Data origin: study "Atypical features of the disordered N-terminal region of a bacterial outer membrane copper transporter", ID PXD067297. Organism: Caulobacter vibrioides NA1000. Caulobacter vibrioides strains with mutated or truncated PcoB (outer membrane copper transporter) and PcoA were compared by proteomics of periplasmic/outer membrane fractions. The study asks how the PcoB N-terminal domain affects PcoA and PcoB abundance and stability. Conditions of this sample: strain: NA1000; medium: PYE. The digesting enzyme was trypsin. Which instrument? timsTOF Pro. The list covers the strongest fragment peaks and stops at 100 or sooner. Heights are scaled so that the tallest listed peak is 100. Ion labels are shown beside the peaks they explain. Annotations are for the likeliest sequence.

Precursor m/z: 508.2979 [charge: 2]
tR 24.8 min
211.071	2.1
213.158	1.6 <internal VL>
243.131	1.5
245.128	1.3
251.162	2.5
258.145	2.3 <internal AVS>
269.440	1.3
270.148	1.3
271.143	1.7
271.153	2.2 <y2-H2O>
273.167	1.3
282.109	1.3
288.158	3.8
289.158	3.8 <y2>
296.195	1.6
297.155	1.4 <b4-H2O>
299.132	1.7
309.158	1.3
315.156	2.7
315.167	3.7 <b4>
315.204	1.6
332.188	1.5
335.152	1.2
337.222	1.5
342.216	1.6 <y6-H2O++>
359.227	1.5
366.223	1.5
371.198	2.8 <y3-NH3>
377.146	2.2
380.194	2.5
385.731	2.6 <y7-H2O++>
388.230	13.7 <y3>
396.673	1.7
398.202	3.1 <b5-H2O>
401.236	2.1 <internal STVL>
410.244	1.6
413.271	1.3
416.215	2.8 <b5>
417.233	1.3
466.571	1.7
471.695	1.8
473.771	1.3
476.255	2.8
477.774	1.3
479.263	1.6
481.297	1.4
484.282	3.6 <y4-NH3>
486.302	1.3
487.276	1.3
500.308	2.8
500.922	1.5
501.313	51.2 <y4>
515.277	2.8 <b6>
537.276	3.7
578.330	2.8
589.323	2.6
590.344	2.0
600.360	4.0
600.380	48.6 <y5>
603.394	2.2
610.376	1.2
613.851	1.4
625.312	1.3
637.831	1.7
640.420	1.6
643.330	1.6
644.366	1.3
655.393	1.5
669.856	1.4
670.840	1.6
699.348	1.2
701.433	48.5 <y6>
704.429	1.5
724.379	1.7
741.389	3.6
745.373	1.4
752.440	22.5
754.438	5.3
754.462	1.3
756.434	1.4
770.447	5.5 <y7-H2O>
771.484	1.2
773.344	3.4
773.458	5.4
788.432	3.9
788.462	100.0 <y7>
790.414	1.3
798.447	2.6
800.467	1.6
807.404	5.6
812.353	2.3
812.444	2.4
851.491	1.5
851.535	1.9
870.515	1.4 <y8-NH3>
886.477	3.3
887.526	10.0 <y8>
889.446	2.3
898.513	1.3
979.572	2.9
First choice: GAVSTVLVNR [firm, 99%]
PTMs: none
Chemical formula: C43H78N14O14
Monoisotopic mass: 1014.5822 Da
Matched intensity: 64%
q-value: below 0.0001
Protein match: Translation initiation factor IF-2 (infB, Q9AC25)
Taxon: Caulobacter vibrioides
Measured neutral mass: 1014.581 Da
Order taken from the database: G1-A2, N9-R10